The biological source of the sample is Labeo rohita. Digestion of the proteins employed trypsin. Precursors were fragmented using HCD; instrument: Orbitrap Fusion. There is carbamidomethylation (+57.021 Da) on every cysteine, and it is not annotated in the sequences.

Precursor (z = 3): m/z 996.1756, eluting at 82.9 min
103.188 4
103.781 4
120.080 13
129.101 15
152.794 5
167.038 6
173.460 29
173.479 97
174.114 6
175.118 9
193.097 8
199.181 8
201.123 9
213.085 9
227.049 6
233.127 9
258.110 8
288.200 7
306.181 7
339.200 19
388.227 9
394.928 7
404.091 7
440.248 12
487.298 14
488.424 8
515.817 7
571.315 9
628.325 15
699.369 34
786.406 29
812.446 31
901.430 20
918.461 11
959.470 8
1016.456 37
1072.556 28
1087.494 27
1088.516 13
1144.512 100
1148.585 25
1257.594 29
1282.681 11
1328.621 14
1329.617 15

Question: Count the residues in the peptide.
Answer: Residues: 28.

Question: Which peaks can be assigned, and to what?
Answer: 175.12 is y1, 388.23 is y4, 487.30 is y5, 786.41 is y8, 901.43 is y9, 1016.46 is y10, 1087.49 is y11, 1144.51 is y12, 1257.59 is y13, 1328.62 is y14, 699.37 is b6, 812.45 is b7, 1072.56 is b9, 1282.68 is b11, 213.09 is int(PD), 339.20 is int(QLP), 440.25 is int(PIQT), 120.08 is Imm-F, 1329.62 is y14 M+1

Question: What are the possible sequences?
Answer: {"LAKEEQLPYPIQTFAIGADDSPDVAAAR": 0.99}